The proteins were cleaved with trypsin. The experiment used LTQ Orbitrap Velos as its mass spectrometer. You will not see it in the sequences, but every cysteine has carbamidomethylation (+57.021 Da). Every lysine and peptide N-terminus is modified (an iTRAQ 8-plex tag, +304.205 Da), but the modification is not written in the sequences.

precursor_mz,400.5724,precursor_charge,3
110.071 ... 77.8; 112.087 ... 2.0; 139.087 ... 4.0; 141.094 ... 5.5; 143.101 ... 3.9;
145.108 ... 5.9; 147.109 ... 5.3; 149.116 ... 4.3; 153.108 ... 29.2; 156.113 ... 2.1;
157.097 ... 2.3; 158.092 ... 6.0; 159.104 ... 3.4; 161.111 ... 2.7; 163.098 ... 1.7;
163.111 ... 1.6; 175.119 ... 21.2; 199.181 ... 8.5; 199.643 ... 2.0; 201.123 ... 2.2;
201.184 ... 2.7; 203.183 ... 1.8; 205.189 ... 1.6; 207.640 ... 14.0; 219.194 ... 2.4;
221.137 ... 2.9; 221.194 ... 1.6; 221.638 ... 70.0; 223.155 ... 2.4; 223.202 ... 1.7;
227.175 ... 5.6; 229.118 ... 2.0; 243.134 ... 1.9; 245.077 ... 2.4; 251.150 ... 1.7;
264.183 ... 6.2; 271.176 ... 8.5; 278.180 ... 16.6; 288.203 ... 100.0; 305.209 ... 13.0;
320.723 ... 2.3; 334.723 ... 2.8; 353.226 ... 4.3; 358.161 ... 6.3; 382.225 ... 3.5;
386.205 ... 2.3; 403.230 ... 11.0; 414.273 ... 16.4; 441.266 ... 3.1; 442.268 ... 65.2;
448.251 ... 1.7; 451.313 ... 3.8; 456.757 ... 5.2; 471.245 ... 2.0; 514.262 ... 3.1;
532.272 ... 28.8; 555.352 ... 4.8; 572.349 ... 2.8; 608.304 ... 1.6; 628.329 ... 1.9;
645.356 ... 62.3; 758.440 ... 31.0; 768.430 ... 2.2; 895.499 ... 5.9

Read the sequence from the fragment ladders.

The precursor ion (m/z 400.5724, charge 3+) has a neutral mass of 1198.695 Da.

y ladder, starting at 19.018 for water plus a proton, read from the C-terminus:
y1 175.119: +156.101 = R
y2 288.203: +113.084 = L/I
y3 403.230: +115.027 = D
y4 532.272: +129.042 = E
y5 645.356: +113.084 = L/I
y6 758.440: +113.084 = L/I
Delta (MH+ - last y): 441.26 = H with the terminal +304.21

Series: b; read from: N-terminus; start: a proton (1.007):
b1 442.268: +441.261 = H with the terminal +304.21
b2 555.352: +113.084 = L/I

The peptide assignment is HLLEDLR, for which the calculated mass is 1198.698 Da. Note that the steps do not separate L from I.

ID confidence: secure
Marked peaks:
- y2, 288.20
- H immonium, 110.07
- b1^2, 221.64
- b1, 442.27
- y5, 645.36
- y6, 758.44
- y4, 532.27
- y1, 175.12
- b2^2, 278.18
- a1, 414.27
- y3, 403.23
- internal LL-CO, 199.18
- y2-NH3, 271.18
- internal LED, 358.16
- y1-NH3, 158.09
- internal LL, 227.18
- b5^2, 456.76
- b2, 555.35
- y4-H2O, 514.26
- b3^2, 334.72
- internal ED, 245.08
- y3-NH3, 386.21
- internal DL-CO, 201.12
- internal LLED, 471.25
- R-NH3 immonium, 112.09
- internal DL, 229.12
- internal LE, 243.13
- y5-NH3, 628.33